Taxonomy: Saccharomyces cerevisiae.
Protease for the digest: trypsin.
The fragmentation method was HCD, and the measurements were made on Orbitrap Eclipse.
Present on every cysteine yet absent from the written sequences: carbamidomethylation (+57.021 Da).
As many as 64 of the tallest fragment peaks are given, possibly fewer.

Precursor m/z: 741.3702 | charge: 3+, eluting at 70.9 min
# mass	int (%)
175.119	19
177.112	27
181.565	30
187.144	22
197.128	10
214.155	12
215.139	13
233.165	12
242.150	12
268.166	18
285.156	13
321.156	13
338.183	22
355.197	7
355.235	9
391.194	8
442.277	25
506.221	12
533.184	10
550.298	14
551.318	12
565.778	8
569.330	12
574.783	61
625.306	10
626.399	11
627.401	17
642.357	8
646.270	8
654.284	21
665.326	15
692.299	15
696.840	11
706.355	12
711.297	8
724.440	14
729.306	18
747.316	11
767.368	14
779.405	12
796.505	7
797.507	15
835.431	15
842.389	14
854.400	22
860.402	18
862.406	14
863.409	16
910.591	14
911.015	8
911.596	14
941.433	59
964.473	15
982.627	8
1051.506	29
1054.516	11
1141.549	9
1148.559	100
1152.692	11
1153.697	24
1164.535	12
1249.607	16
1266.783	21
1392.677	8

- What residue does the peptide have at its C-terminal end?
  R, that is, arginine.

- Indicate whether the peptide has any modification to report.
  Yes. The peptide carries the following: acetylation on K15.

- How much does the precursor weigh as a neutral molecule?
  2221.089 Da, found by subtracting 1.00728 from the m/z and multiplying the difference by 3.

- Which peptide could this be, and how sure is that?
  1. TGDSGDITLLTPSEK(+42.01)DFVER (confidence 99%)

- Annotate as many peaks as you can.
  175.119 → y1
533.184 → b6
550.298 → y4
565.778 → y9-H2O^2
574.783 → y9^2
625.306 → y10^2
646.270 → b7
665.326 → y5
729.306 → b8-H2O
747.316 → b8
835.431 → y6
842.389 → b9-H2O
860.402 → b9
964.473 → y7
1051.506 → y8
1148.559 → y9
1249.607 → y10

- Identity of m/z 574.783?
  Peak at m/z 574.783, assigned y9^2: the last 9 residues (PSEKDFVER), charge 2+.

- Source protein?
  Protein TBF1 (TBF1, Q02457), residues 232 to 251.

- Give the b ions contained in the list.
  b6, b7, b8 and b9.

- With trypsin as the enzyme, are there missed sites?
  The peptide contains none.